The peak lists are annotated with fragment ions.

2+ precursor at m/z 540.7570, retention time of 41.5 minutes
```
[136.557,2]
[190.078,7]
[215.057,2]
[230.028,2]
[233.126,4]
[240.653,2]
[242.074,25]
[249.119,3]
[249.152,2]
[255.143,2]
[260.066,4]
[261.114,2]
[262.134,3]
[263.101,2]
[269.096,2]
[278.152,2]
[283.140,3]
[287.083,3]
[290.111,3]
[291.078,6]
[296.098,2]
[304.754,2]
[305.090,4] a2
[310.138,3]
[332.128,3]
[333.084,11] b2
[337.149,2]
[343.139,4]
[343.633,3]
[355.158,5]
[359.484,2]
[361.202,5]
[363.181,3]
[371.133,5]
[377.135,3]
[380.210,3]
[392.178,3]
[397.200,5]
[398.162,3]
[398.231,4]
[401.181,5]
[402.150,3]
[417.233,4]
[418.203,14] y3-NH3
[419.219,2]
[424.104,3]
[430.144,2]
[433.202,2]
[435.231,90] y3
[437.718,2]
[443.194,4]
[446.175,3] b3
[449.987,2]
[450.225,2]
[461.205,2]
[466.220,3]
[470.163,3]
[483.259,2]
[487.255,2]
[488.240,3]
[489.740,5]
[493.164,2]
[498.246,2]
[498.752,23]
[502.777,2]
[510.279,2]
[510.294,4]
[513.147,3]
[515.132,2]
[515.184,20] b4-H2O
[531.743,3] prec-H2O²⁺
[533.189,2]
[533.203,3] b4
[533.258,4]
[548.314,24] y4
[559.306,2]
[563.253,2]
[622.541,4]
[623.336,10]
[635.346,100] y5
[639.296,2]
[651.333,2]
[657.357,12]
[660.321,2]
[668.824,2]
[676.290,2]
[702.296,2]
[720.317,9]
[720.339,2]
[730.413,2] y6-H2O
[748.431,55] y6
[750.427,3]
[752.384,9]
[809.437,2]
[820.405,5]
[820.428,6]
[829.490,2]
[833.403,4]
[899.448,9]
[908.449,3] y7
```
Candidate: (+57.02)-DC(+57.02)LSIPYR
Certainty: 90%
Modified residues: carbamidomethylation on the N-terminus and carbamidomethylation on C2
Elemental formula: C46H73N13O15S
Theoretical neutral mass: 1079.5070 Da
Explained intensity: 50%
Bond coverage: 5 of 7
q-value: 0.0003
Protein: DNA-dependent protein kinase catalytic subunit (PRKDC, P78527)
Residues: 2247-2254
Species: Homo sapiens
Precursor neutral mass: 1079.499 Da
Residues whose order the peaks leave open: P6-R8

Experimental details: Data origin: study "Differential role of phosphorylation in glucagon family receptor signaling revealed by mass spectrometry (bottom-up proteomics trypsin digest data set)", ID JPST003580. The material is from Homo sapiens. Experimental condition: strain: FreeStyle 293-F; material: cells; treatment: vehicle (DMSO); time: 10 min. Digestion of the proteins employed trypsin.